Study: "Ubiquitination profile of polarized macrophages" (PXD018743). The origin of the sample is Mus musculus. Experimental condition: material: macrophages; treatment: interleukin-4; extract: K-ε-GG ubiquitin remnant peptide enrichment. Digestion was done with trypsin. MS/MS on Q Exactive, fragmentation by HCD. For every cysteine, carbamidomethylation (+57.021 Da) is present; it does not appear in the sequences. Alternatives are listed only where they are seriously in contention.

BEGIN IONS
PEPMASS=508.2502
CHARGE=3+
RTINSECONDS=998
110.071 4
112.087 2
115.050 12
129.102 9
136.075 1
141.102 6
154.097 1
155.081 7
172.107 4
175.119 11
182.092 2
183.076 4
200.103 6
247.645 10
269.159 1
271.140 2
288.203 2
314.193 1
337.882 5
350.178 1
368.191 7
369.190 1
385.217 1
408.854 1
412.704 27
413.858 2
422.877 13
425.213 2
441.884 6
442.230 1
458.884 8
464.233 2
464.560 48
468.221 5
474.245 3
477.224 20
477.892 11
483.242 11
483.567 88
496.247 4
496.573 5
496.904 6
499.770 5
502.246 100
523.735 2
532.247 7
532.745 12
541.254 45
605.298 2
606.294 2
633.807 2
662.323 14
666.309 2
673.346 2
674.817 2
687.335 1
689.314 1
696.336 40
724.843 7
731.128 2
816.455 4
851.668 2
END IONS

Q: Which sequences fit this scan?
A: QAK(gg)QESNEYRR (0.99)

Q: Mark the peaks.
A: 112.087 -> imm R-17, 136.075 -> imm Y, 172.107 -> a2, 175.119 -> y1, 182.092 -> b2-18, 183.076 -> b2-17, 200.103 -> b2, 247.645 -> y3^2, 314.193 -> y2-17, 350.178 -> b5^2, 369.190 -> y5^2, 412.704 -> y6^2, 425.213 -> b3-17, 441.884 -> y9^3, 468.221 -> y7-18^2, 477.224 -> y7^2, 502.246 -> parent-18^3, 532.247 -> y8-18^2, 532.745 -> y8-17^2, 541.254 -> y8^2, 606.294 -> y4-17, 662.323 -> y9^2, 674.817 -> b10^2